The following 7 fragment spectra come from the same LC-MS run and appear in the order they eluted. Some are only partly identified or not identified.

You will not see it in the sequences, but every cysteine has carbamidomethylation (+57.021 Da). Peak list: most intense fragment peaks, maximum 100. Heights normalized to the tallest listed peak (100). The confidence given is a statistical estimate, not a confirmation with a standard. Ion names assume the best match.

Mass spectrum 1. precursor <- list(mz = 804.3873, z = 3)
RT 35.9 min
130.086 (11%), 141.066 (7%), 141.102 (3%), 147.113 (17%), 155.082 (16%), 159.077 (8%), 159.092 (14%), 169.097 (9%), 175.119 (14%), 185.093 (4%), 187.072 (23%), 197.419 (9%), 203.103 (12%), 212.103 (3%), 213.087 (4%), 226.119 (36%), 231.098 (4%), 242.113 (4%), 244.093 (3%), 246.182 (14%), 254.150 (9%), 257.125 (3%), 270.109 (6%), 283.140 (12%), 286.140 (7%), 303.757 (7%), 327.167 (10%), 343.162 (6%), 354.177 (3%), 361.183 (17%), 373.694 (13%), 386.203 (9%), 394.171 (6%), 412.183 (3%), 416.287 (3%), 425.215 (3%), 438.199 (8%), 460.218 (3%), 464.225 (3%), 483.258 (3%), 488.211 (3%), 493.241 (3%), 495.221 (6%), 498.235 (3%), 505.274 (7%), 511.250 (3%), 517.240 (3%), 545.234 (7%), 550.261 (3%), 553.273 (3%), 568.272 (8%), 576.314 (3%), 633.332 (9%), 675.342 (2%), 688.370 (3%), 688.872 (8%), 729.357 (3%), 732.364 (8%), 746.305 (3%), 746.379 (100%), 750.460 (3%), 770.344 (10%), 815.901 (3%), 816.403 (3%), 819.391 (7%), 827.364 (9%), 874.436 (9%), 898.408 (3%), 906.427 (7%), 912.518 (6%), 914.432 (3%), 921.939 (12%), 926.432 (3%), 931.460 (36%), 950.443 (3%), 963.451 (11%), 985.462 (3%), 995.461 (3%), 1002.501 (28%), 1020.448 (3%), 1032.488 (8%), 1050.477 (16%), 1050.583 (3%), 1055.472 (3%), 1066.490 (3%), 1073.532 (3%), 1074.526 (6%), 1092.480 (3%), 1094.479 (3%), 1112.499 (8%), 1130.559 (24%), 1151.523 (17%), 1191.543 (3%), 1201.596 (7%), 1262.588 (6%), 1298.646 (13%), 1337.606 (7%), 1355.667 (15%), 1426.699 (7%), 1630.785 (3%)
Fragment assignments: none made
Rank 1: no confident match

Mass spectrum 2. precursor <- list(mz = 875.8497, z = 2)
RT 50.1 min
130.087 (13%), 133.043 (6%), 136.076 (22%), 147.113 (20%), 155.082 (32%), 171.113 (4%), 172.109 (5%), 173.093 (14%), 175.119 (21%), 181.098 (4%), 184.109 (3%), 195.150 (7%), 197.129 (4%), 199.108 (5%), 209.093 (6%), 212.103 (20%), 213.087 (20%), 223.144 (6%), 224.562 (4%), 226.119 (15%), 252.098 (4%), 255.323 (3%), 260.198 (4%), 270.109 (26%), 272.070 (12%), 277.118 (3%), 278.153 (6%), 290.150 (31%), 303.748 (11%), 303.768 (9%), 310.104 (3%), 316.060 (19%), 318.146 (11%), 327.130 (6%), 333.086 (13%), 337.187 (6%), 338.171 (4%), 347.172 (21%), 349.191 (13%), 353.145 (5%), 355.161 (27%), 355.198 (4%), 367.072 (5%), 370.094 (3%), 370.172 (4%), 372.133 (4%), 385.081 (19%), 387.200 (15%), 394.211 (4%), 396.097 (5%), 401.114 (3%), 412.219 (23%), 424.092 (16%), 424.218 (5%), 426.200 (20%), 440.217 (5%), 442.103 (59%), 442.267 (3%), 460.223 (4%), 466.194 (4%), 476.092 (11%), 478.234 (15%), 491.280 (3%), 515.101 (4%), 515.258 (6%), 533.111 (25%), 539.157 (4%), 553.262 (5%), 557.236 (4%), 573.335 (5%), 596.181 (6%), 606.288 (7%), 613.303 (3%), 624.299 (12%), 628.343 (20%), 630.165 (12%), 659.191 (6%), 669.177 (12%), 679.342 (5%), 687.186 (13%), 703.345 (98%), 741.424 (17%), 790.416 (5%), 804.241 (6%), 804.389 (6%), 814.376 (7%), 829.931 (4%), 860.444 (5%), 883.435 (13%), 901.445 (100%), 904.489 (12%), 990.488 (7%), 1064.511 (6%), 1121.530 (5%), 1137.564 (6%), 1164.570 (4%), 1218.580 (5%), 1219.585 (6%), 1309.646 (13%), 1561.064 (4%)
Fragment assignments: none made
Rank 1: no peptide assigned
A peptide near this m/z would explain some peaks: GPDGLTAFEATDNQAIK (2+, m/z 874.43): y1 at 147.11; b2 at 155.08; y2 at 260.20; b3 at 270.11; b4 at 327.13; b5 at 440.22; y5 at 573.34; y8 at 860.44

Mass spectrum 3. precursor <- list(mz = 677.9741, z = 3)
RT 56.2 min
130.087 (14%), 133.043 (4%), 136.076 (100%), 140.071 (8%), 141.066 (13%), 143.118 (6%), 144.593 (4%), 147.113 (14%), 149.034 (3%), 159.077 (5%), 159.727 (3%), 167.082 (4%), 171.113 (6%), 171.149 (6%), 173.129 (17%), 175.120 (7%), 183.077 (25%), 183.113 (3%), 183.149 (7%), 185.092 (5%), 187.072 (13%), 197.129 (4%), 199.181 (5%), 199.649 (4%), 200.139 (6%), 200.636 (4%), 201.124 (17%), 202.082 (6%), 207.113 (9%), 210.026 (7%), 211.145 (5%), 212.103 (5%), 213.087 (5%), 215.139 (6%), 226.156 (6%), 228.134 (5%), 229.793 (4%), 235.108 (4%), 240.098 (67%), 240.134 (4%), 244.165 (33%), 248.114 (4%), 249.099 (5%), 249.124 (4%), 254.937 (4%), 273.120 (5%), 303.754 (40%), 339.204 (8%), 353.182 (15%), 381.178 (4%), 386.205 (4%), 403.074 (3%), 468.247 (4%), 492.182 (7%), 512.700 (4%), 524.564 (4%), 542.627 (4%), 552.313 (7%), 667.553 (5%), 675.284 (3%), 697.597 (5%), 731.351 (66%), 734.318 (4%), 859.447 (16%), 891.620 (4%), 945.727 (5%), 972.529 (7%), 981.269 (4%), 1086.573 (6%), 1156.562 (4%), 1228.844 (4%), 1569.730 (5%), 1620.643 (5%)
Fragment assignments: none made
Rank 1: no confident match

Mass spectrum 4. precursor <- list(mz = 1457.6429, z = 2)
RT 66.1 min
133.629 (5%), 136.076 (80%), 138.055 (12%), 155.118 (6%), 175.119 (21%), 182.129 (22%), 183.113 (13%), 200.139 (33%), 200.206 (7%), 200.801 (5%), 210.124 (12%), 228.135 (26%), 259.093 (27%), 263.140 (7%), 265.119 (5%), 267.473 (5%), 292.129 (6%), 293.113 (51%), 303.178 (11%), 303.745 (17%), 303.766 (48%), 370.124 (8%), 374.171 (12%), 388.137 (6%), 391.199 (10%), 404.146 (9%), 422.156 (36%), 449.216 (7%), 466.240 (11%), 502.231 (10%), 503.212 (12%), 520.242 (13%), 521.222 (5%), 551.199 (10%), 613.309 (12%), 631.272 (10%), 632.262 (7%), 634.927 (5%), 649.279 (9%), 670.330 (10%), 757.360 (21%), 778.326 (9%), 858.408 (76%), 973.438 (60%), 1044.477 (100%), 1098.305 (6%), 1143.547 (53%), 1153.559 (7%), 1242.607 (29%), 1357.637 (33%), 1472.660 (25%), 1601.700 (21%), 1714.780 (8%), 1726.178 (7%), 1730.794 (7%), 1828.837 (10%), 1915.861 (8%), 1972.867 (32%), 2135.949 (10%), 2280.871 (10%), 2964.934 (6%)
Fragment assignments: none made
Rank 1: unknown

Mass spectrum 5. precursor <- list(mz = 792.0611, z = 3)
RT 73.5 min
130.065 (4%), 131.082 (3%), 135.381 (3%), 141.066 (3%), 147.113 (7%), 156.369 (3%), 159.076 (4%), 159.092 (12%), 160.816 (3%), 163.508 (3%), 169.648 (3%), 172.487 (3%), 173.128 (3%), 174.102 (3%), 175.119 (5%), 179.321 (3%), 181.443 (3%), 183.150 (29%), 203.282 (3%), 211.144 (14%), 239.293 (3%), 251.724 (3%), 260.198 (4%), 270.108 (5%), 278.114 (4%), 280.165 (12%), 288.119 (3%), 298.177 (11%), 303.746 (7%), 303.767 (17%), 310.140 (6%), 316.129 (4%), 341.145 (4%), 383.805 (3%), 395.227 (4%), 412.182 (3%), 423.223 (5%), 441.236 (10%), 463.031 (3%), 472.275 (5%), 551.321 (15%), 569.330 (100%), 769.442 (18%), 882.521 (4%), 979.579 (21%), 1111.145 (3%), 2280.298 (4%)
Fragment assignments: y5 at 569.33; int. PI-CO at 183.15; y9 at 979.58; y7 at 769.44; y5-H2O at 551.32; int. PI at 211.14; W immonium at 159.09; int. PIS-H2O at 280.17; int. PIS at 298.18; y1 at 147.11; int. PPD at 310.14; b3-H2O at 270.11; int. LPPD at 423.22; y4 at 472.28; y2 at 260.20; int. SLPP at 395.23; b2 at 159.08; y8 at 882.52; b4-H2O at 341.15; int. WE at 316.13; b2-H2O at 141.07; a2 at 131.08; b5-H2O at 412.18; b3 at 288.12
Rank 1: GTEAAGTTMWEIM(ox)PISLPPDLK
How sure: 0.55
Lower-ranked matches: GTEAAGTTM(ox)WEIMPISLPPDLK - 0.35
Too few site-determining ions to place the modification firmly.

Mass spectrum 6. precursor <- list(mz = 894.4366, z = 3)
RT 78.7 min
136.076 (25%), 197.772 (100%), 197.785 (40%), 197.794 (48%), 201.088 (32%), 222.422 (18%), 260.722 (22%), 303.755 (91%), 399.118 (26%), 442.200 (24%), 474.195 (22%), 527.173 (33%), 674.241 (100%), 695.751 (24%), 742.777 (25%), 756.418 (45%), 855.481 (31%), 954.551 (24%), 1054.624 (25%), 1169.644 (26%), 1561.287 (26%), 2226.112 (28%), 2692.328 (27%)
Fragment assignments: none made
Rank 1: no peptide assigned

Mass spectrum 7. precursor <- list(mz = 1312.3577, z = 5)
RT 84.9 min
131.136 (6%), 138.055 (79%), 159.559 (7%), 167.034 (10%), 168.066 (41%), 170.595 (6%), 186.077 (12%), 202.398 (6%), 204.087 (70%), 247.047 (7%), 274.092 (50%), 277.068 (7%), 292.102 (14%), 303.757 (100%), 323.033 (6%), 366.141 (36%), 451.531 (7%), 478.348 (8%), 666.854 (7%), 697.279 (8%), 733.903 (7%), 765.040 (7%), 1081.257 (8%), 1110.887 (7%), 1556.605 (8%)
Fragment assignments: none made
Rank 1: unknown

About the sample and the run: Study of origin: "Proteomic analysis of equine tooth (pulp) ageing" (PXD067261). Sampled organism(s): Equus caballus. The peptides result from digestion with trypsin. Instrument for these spectra: Q Exactive HF.